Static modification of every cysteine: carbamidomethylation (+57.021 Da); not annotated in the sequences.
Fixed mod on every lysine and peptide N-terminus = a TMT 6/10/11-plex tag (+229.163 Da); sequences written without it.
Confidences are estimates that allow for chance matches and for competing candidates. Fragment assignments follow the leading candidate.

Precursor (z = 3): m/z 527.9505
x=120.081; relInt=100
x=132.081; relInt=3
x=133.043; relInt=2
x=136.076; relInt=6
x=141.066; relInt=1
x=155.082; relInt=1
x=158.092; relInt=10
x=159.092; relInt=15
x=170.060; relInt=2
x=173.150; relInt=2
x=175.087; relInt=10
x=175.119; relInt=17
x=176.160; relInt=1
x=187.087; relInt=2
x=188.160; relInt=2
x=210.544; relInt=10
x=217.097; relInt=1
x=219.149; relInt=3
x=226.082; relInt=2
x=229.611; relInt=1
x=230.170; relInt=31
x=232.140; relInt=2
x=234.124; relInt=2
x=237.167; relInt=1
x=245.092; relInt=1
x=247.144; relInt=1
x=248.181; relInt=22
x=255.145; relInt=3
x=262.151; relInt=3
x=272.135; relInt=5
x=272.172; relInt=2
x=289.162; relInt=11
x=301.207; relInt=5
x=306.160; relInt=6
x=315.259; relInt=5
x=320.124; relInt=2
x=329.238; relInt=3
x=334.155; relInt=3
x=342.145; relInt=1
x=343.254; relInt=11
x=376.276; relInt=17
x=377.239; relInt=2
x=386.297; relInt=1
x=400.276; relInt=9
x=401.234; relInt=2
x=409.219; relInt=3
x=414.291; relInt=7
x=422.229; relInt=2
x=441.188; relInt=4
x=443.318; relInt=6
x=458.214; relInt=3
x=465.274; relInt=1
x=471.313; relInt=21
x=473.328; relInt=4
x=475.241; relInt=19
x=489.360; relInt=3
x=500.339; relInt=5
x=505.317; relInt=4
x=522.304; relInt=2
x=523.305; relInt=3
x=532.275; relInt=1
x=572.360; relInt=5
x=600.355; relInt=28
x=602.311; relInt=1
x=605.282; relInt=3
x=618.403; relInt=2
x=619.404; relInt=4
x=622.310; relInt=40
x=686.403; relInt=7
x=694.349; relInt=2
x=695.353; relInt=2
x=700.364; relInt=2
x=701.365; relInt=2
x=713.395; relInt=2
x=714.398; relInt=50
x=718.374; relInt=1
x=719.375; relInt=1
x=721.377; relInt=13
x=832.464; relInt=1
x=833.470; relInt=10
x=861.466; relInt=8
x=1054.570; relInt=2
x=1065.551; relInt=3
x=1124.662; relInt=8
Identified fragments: F immonium = 120.081, y1-NH3 = 158.092, W immonium = 159.092, y1 = 175.119, internal FV-CO = 219.149, y4-NH3²⁺ = 229.611, cleaved tag = 230.170, y2 = 232.140, internal FV = 247.144, y3-NH3 = 272.135, y3 = 289.162, internal FW-CO = 306.160, a1 = 315.259, internal FW = 334.155, b1 = 343.254, b2 = 400.276, a3 = 443.318, y4-NH3 = 458.214, b3 = 471.313, y4 = 475.241, a4 = 572.360, b4 = 600.355, y5-NH3 = 605.282, y5 = 622.310, a5 = 686.403, b5 = 714.398, y6 = 721.377, a6 = 833.470, b6 = 861.466
Proposed peptide: LGAENFVFWGGR
Confidence: high, 99%
Calculated monoisotopic mass: 1580.8303 Da
Matched intensity: 71%
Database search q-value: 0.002
Observed mass: 1580.830 Da
Order not fixed by the main ion series: none

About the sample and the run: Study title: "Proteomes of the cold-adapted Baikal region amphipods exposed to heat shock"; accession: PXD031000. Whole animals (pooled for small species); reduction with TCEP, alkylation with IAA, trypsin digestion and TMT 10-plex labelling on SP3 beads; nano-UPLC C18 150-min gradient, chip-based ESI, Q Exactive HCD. Experimental condition: organism: Eulimnogammarus verrucosus; material: whole body; mixed conditions: heat shock (24.6 °C, 24 h), control 6 °C before and after exposition, pooled reference. The digesting enzyme was trypsin. For these measurements the instrument was Q Exactive. Peaks come from MaxQuant's processed lists, in which most multiply charged fragments are given as 1+.